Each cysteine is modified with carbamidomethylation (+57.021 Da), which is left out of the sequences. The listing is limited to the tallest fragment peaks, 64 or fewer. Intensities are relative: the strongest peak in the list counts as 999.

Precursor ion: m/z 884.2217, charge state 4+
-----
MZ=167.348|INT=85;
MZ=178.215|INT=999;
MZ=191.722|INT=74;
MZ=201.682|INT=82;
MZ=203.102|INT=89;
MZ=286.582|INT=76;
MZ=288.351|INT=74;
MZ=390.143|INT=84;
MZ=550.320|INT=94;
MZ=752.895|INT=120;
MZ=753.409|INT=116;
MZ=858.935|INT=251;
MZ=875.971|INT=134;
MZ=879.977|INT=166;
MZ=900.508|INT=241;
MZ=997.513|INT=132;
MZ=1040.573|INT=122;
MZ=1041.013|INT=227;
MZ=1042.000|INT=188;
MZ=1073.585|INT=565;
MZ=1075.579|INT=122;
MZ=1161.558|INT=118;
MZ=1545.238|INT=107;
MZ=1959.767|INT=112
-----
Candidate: TSEVKELIKAIQLSYNPDESSKPNTIDTATLK (60%) / other (40%)
Ions assigned: 1073.585: y10 | 858.935: y16²⁺ | 900.508: b8 | 1041.013: y19²⁺ | 879.977: parent-NH3⁴⁺ | 752.895: y14²⁺ | 1161.558: y21²⁺ | 550.320: b10²⁺

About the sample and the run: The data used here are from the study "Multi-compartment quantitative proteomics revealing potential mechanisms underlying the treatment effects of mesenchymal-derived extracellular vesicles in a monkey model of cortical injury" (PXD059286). The biological source of the sample is Macaca mulatta. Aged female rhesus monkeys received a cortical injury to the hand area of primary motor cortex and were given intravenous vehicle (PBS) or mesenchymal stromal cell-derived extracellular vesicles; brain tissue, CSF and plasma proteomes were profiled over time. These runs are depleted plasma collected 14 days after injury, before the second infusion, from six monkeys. Peptides were produced with trypsin as the protease. MS/MS on Orbitrap Fusion Lumos, fragmentation by HCD.